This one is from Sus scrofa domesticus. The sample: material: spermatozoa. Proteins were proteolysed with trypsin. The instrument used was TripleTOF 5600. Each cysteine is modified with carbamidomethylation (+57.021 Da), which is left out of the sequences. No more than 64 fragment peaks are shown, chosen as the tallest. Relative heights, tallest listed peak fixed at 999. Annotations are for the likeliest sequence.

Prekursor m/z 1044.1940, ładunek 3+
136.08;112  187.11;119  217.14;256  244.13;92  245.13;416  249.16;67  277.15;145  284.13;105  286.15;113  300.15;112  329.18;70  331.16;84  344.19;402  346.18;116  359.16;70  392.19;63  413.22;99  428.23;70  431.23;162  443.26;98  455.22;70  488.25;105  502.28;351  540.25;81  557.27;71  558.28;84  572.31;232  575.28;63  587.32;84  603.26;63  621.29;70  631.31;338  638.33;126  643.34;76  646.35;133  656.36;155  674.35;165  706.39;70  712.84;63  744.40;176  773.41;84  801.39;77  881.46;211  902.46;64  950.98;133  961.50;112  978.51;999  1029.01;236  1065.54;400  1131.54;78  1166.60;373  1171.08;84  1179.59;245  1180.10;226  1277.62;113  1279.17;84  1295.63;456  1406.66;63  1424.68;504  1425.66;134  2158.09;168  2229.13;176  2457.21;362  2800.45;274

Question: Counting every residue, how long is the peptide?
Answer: Residue count: 30.

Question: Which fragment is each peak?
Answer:
* 431.23 = y4
* 502.28 = y5 +A
* 631.31 = y6 +E
* 744.40 = y7 +L
* 881.46 = y8 +H
* 978.51 = y9 +P
* 1065.54 = y10 +S
* 1166.60 = y11 +T
* 1295.63 = y12 +E
* 1424.68 = y13 +E
* 712.84 = y13++
* 950.98 = y17++
* 1029.01 = y19++ +GV
* 2158.09 = y20 +T
* 2229.13 = y21 +A
* 1179.59 = y22++ +E
* 2457.21 = y23 +V
* 2800.45 = y26 +PFV
* 187.11 = b2 +SV
* 244.13 = b3 +G
* 331.16 = b4 +S
* 575.28 = b6 +PF
* 674.35 = b7 +V
* 773.41 = b8 +V
* 902.46 = b9 +E
* 286.15 = y2-NH3
* 961.50 = y9-NH3
* 1277.62 = y12-H2O
* 1406.66 = y13-H2O
* 1171.08 = y22-NH3++
* 557.27 = b6-H2O
* 245.13 = internal-PF
* 249.16 = internal-YL-CO
* 277.15 = internal-YL
* 300.15 = internal-VEA
* 329.18 = internal-ATGV
* 344.19 = internal-PFV
* 643.34 = internal-PFVVEA
* 136.08 = Y immonium

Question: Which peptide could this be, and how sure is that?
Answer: SVGSPFVVEATGVYLSLEETSPHLEAGAQR - 99%

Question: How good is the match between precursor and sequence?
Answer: The error is -0.5 ppm relative to the theoretical m/z of 1044.1946.